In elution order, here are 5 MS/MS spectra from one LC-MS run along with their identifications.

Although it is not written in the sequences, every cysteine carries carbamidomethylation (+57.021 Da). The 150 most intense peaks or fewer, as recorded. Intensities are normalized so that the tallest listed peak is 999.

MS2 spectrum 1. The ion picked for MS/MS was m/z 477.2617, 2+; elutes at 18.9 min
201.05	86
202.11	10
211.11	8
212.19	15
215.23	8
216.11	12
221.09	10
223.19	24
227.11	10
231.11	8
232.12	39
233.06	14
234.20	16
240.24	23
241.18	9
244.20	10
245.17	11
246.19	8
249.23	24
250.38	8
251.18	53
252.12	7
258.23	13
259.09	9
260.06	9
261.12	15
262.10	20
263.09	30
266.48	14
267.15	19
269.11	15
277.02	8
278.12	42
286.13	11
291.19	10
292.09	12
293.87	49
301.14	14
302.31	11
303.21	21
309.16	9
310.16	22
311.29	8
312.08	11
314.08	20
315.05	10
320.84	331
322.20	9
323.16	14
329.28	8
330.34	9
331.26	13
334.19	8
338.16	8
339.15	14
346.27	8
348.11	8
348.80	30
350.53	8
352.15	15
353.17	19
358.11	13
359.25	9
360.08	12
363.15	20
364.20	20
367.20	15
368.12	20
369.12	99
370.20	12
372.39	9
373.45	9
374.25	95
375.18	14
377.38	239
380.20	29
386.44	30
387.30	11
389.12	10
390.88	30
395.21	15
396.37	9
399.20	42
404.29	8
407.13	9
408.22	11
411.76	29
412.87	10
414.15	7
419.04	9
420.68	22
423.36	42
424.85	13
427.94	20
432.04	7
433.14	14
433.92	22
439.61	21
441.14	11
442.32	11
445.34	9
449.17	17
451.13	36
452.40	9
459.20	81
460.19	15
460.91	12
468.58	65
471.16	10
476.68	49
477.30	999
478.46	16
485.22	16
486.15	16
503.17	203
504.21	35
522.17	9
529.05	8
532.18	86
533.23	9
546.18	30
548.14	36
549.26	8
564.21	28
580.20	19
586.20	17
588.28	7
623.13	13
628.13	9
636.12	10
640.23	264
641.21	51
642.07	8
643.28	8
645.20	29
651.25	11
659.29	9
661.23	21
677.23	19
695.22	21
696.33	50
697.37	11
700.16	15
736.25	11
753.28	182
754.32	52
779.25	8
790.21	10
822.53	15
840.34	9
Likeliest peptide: SILHEAQR
Estimated confidence: very high
Precursor error: -0.2 ppm
Share of listed intensity explained: 32%
Residues the ladder does not order: S1-I2, Q7-R8
Peak identities: {"374.25": "y(3)+", "503.17": "y(4)+", "640.23": "y(5)+", "320.84": "y(5)++", "753.28": "y(6)+", "377.38": "y(6)++", "201.05": "b(2)+", "451.13": "b(4)+", "580.20": "b(5)+", "651.25": "b(6)+", "433.14": "b(4)-H2O+", "375.18": "y(3)+ isotope", "504.21": "y(4)+ isotope", "641.21": "y(5)+ isotope", "754.32": "y(6)+ isotope"}

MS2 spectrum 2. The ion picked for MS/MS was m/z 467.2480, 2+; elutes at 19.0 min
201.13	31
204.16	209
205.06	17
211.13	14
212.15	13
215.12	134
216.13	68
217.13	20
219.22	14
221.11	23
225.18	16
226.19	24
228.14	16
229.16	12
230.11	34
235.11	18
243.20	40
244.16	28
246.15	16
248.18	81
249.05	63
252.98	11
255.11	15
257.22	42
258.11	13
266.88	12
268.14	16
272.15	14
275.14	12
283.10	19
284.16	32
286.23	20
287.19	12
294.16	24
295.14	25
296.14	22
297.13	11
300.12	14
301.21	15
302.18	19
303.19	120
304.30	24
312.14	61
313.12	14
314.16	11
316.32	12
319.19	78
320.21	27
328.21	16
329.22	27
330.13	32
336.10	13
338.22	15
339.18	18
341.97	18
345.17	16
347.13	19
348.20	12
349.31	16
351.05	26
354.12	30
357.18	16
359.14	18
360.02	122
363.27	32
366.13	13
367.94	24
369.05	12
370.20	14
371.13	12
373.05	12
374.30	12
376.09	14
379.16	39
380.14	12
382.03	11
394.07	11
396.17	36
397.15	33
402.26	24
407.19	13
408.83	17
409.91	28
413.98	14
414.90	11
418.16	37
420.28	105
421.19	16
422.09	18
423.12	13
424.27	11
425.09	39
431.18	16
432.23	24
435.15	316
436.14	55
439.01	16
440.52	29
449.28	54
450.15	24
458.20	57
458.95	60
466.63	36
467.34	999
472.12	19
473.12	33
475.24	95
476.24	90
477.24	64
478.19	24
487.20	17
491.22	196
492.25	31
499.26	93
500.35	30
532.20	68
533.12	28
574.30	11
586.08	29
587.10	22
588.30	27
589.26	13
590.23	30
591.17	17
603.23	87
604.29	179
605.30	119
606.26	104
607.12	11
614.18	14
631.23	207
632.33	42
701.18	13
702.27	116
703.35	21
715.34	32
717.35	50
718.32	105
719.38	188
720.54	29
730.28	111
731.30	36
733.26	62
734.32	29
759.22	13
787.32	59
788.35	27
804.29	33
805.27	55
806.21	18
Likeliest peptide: EAELATATK
Estimated confidence: very high
Precursor error: -0.0 ppm
Share of listed intensity explained: 15%
Residues the ladder does not order: E1-A2
Peak identities: {"248.18": "y(2)+", "319.19": "y(3)+", "420.28": "y(4)+", "491.22": "y(5)+", "604.29": "y(6)+", "201.13": "b(2)+", "330.13": "b(3)+", "787.32": "b(8)+", "230.11": "y(2)-H2O+", "301.21": "y(3)-H2O+", "402.26": "y(4)-H2O+", "312.14": "b(3)-H2O+", "458.20": "precursor-H2O++", "421.19": "y(4)+ isotope", "492.25": "y(5)+ isotope", "788.35": "b(8)+ isotope"}

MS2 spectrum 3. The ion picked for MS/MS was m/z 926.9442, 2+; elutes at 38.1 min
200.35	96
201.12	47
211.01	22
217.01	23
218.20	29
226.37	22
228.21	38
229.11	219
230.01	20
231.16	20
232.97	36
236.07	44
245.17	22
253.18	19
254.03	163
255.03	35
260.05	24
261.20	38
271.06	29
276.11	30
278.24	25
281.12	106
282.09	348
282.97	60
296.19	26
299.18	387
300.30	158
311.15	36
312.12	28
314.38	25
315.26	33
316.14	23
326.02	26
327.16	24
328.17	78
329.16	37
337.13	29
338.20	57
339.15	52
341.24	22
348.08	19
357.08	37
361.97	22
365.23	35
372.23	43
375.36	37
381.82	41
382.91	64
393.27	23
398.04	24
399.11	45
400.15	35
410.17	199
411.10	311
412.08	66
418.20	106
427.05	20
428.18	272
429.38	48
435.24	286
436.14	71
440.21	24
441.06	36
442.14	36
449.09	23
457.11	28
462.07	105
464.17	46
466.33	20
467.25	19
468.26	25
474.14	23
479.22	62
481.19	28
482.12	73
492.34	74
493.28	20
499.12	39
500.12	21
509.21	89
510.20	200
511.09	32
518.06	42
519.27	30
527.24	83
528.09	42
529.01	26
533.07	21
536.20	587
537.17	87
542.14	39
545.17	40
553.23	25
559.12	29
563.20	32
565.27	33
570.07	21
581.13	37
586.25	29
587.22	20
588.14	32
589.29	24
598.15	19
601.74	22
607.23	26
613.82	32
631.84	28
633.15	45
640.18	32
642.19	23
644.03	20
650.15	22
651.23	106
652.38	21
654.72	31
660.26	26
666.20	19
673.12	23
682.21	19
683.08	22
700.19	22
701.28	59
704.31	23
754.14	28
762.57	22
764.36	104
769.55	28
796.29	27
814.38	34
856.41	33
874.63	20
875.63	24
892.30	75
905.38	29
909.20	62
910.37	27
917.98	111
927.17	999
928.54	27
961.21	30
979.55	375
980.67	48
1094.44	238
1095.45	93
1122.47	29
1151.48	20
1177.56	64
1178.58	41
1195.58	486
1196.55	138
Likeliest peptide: QAVEVMTDSQLDTPYR
Estimated confidence: very high
Precursor error: +3.5 ppm
Share of listed intensity explained: 50%
Residues the ladder does not order: Q1-V3, Y15-R16
Peak identities: {"338.20": "y(2)+", "435.24": "y(3)+", "536.20": "y(4)+", "651.23": "y(5)+", "764.36": "y(6)+", "892.30": "y(7)+", "979.55": "y(8)+", "1094.44": "y(9)+", "1195.58": "y(10)+", "299.18": "b(3)+", "428.18": "b(4)+", "527.24": "b(5)+", "418.20": "y(3)-NH3+", "1177.56": "y(10)-H2O+", "281.12": "b(3)-H2O+", "282.09": "b(3)-NH3+", "410.17": "b(4)-H2O+", "411.10": "b(4)-NH3+", "509.21": "b(5)-H2O+", "510.20": "b(5)-NH3+", "856.41": "b(8)-H2O+", "917.98": "precursor-H2O++", "412.08": "b(4)-NH3+ isotope", "429.38": "b(4)+ isotope", "436.14": "y(3)+ isotope", "511.09": "b(5)-NH3+ isotope", "537.17": "y(4)+ isotope", "652.38": "y(5)+ isotope", "980.67": "y(8)+ isotope", "1095.45": "y(9)+ isotope", "1196.55": "y(10)+ isotope"}

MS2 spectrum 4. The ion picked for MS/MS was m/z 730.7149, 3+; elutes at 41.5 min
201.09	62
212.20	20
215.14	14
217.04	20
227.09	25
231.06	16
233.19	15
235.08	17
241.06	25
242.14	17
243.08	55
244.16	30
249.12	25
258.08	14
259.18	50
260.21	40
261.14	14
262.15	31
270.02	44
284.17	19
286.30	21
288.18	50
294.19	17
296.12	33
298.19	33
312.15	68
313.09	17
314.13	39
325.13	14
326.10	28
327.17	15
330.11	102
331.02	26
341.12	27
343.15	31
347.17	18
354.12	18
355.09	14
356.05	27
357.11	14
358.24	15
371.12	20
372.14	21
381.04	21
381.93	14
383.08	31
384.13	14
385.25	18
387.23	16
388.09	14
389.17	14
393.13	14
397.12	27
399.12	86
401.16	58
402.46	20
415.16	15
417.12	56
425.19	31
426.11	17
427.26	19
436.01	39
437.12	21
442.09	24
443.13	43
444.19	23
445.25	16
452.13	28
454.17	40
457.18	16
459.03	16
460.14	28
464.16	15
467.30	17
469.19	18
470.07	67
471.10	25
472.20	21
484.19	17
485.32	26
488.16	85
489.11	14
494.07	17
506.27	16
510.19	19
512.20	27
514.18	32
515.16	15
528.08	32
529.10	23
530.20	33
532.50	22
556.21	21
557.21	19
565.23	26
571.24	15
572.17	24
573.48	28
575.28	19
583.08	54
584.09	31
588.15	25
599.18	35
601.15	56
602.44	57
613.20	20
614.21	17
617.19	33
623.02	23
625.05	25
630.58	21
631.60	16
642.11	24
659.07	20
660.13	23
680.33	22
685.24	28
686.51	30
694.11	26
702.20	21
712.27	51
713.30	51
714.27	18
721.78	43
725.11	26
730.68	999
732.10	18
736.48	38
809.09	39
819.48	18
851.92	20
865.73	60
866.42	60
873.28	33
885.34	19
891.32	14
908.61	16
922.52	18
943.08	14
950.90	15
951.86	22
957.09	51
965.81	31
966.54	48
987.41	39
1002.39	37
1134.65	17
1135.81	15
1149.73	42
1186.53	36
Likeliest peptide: RELAERDWFPATSGNLSIK
Estimated confidence: very high
Precursor error: -0.0 ppm
Share of listed intensity explained: 10%
Residues the ladder does not order: R1-L3, A4-E5, R6-D7, P10-A11, T12-G14, S17-K19
Peak identities: {"347.17": "y(3)+", "460.14": "y(4)+", "819.48": "y(8)+", "987.41": "y(10)+", "1134.65": "y(11)+", "399.12": "b(3)+", "599.18": "b(5)+", "436.01": "b(7)++", "602.44": "b(9)++", "686.51": "b(11)++", "809.09": "b(14)++", "866.42": "b(15)++", "922.52": "b(16)++", "1135.81": "y(11)+ isotope"}

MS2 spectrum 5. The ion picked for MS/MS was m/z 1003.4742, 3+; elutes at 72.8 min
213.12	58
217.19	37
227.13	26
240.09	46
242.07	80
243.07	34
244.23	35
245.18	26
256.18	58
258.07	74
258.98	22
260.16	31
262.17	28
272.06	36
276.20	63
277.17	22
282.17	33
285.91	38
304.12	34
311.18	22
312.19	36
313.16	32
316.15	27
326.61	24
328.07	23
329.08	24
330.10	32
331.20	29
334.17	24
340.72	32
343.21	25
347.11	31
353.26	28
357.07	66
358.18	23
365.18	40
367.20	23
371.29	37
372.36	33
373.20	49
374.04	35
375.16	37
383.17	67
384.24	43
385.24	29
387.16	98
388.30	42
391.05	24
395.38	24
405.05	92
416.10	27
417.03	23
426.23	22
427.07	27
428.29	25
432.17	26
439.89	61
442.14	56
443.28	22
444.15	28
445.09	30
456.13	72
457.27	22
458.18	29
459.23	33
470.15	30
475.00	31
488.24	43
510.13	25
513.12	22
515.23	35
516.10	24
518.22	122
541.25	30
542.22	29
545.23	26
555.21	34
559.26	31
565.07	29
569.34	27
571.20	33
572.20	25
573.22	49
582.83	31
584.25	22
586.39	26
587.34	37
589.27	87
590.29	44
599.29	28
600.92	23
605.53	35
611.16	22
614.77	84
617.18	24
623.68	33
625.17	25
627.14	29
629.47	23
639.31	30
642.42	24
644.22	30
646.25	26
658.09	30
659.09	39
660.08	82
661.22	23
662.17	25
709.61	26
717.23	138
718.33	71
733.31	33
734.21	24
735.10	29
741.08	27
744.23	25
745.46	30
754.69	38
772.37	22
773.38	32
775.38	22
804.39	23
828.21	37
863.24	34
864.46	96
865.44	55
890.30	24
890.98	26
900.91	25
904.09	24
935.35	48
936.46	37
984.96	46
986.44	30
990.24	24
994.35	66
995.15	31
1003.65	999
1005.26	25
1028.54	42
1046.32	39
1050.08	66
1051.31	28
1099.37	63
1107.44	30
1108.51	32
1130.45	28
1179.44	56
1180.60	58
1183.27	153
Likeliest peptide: ALSESEWNETVAALQEAEDAFGAAIEEK
Estimated confidence: very high
Precursor error: +2.4 ppm
Share of listed intensity explained: 16%
Residues the ladder does not order: A1-S3, E4-E6, W7-E9, T10-A17, E18-D19, G22-A23, E27-K28
Peak identities: {"276.20": "y(2)+", "405.05": "y(3)+", "518.22": "y(4)+", "589.27": "y(5)+", "717.23": "y(7)+", "864.46": "y(8)+", "935.35": "y(9)+", "1179.44": "y(11)+", "272.06": "b(3)+", "617.18": "b(6)+", "1046.32": "b(9)+", "571.20": "y(5)-H2O+", "470.15": "b(5)-H2O+", "590.29": "y(5)+ isotope", "718.33": "y(7)+ isotope", "865.44": "y(8)+ isotope", "936.46": "y(9)+ isotope"}

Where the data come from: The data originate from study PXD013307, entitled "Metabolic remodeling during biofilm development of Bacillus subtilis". The sample was taken from Bacillus subtilis subsp. subtilis NCIB 3610 = ATCC 6051 = DSM 10. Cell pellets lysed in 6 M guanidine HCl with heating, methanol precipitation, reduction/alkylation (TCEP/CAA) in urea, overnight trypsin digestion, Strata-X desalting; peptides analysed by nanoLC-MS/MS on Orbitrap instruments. Experimental condition: strain: NCIB 3610; material: pellicle biofilm cells; time: 32 h. Enzymatic digestion was performed using trypsin. Precursor fragmentation: HCD. Fragment masses are of low resolution, good to about 0.5 m/z.